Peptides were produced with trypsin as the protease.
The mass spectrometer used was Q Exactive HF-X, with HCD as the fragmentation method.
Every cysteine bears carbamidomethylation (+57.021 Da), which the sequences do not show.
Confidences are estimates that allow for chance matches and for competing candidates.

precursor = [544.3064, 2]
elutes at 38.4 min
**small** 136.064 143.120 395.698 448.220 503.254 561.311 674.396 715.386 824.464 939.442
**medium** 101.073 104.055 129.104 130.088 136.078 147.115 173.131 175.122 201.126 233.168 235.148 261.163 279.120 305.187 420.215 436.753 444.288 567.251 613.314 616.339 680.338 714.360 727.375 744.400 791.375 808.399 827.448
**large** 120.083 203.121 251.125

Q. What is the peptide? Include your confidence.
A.
1) FLLTTEAHR (98%)

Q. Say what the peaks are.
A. 120.083 F immonium; 175.122 y1; 233.168 a2; 261.163 b2; 613.314 y5; 714.360 y6; 827.448 y7
Apparently also in the isolation window: FMQLM[Oxidation]DSAK, 2+, precursor 543.76. Ions: 147.115 y1; 279.120 b2; 305.187 y3; 420.215 y4; 567.251 y5; 680.338 y6; 808.399 y7; 939.442 y8